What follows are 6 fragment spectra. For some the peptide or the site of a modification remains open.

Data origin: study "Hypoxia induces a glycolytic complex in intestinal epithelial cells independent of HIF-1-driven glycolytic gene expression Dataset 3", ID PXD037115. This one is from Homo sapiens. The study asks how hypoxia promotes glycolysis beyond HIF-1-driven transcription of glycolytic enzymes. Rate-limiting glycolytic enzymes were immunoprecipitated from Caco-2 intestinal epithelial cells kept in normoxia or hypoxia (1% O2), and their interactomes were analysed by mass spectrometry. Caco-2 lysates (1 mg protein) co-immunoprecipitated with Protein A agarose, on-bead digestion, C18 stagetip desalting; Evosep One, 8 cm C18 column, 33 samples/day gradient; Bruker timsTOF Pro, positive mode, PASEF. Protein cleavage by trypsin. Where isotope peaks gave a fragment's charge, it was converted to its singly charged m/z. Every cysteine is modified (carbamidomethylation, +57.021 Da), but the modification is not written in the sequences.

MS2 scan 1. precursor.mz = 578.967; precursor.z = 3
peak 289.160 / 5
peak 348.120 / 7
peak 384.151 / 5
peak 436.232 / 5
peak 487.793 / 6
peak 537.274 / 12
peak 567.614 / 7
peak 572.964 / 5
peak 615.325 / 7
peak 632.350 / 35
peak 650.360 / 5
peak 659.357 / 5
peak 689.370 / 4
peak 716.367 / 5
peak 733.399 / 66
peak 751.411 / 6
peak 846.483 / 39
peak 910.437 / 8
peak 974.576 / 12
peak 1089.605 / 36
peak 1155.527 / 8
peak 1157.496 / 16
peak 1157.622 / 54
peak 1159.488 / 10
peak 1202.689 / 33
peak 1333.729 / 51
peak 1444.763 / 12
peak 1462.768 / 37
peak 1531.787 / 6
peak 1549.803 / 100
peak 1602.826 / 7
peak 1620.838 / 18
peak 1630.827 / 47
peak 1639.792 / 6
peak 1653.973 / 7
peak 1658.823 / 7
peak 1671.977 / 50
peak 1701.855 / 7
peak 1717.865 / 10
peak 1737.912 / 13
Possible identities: no confident match

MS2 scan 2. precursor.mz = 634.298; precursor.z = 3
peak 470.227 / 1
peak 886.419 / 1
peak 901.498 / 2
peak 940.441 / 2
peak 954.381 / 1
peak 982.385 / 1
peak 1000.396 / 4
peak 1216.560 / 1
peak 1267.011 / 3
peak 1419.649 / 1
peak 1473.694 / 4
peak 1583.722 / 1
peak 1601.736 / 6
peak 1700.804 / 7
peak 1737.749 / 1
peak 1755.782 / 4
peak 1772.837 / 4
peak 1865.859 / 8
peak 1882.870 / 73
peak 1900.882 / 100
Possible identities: {"EAVEKEFEPLLNWMK plus a calcium ion in place of two protons (+37.947 Da), site not determined": "about even"}
Identified fragments:
peak 470.227 / 1 [?]
peak 886.419 / 1 [y(14)^2]
peak 901.498 / 2 [y(7)]
peak 940.441 / 2 [?]
peak 954.381 / 1 [?]
peak 982.385 / 1 [b(8)-H2O]
peak 1000.396 / 4 [b(8)]
peak 1216.560 / 1 [?]
peak 1267.011 / 3 [?]
peak 1419.649 / 1 [b(12)-H2O]
peak 1473.694 / 4 [?]
peak 1583.722 / 1 [y(12)-H2O]
peak 1601.736 / 6 [y(12)]
peak 1700.804 / 7 [y(13)]
peak 1737.749 / 1 [b(14)-NH3]
peak 1755.782 / 4 [?]
peak 1772.837 / 4 [?]
peak 1865.859 / 8 [?]
peak 1882.870 / 73 [?]
peak 1900.882 / 100 [precursor]

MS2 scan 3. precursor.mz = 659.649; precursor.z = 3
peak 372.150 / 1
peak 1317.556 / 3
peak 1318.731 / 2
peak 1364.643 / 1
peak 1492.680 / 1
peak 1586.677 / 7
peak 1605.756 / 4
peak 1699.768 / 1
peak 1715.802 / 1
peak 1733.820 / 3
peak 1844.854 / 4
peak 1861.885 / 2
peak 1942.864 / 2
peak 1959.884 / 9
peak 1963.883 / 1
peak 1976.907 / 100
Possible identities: {"DQQLEALQQEHLDLMK, carrying a potassium ion in place of a proton (+37.956 Da) at an undetermined site": "about even"}
Identified fragments:
peak 372.150 / 1 [b(3)]
peak 1317.556 / 3 [?]
peak 1318.731 / 2 [?]
peak 1364.643 / 1 [?]
peak 1492.680 / 1 [y(12)]
peak 1586.677 / 7 [b(13)]
peak 1605.756 / 4 [y(13)]
peak 1699.768 / 1 [b(14)]
peak 1715.802 / 1 [y(14)-H2O]
peak 1733.820 / 3 [y(14)]
peak 1844.854 / 4 [y(15)-NH3]
peak 1861.885 / 2 [y(15)]
peak 1942.864 / 2 [?]
peak 1959.884 / 9 [?]
peak 1963.883 / 1 [?]
peak 1976.907 / 100 [precursor]

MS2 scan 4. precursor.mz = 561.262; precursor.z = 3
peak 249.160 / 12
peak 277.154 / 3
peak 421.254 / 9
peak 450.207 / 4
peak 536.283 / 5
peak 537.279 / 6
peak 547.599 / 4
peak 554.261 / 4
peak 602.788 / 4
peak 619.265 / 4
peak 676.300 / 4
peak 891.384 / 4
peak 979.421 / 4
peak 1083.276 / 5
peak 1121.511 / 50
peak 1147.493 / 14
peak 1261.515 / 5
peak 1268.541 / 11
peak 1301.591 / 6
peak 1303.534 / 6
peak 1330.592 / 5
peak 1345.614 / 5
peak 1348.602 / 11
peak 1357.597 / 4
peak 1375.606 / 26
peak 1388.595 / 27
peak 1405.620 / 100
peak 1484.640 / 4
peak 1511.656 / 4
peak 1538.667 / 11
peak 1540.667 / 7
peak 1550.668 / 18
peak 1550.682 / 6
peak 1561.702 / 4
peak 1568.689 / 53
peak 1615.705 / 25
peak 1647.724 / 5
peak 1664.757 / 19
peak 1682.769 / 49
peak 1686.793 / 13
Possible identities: unknown

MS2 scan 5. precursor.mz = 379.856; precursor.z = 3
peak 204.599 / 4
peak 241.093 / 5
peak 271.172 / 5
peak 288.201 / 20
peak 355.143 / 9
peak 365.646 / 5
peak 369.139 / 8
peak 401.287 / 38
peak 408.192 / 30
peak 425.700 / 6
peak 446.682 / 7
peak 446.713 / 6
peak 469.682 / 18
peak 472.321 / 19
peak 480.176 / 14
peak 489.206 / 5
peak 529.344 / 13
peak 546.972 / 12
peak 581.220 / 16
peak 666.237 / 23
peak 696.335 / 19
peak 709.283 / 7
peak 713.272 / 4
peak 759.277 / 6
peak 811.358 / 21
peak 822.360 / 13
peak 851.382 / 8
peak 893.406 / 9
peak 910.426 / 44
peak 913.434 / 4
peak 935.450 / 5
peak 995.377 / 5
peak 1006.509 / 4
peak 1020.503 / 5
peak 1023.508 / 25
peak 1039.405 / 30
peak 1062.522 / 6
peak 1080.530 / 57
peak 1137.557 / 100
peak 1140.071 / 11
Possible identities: {"GGIVDEGALLR with a calcium ion in place of two protons (+37.947 Da) (unlocalised)": "highly likely"}
Identified fragments:
peak 204.599 / 4 [?]
peak 241.093 / 5 [?]
peak 271.172 / 5 [y(2)-NH3]
peak 288.201 / 20 [y(2)]
peak 355.143 / 9 [?]
peak 365.646 / 5 [?]
peak 369.139 / 8 [?]
peak 401.287 / 38 [y(3)]
peak 408.192 / 30 [?]
peak 425.700 / 6 [?]
peak 446.682 / 7 [?]
peak 446.713 / 6 [y(8)-H2O^2]
peak 469.682 / 18 [?]
peak 472.321 / 19 [y(4)]
peak 480.176 / 14 [b(5)]
peak 489.206 / 5 [?]
peak 529.344 / 13 [y(5)]
peak 546.972 / 12 [?]
peak 581.220 / 16 [?]
peak 666.237 / 23 [b(7)]
peak 696.335 / 19 [?]
peak 709.283 / 7 [?]
peak 713.272 / 4 [?]
peak 759.277 / 6 [?]
peak 811.358 / 21 [y(7)]
peak 822.360 / 13 [?]
peak 851.382 / 8 [?]
peak 893.406 / 9 [y(8)-NH3]
peak 910.426 / 44 [y(8)]
peak 913.434 / 4 [?]
peak 935.450 / 5 [?]
peak 995.377 / 5 [?]
peak 1006.509 / 4 [?]
peak 1020.503 / 5 [?]
peak 1023.508 / 25 [y(9)]
peak 1039.405 / 30 [?]
peak 1062.522 / 6 [y(10)-H2O]
peak 1080.530 / 57 [y(10)]
peak 1137.557 / 100 [precursor]
peak 1140.071 / 11 [?]

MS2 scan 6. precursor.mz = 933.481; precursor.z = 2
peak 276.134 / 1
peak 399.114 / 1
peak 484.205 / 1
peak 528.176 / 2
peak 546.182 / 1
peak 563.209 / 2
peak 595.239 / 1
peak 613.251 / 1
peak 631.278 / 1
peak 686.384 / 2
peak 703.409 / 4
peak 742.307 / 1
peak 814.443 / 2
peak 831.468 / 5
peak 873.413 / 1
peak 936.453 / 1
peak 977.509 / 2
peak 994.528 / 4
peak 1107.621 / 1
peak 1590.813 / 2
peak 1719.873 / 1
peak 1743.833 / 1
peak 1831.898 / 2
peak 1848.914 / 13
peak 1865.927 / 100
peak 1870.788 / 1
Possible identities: unassigned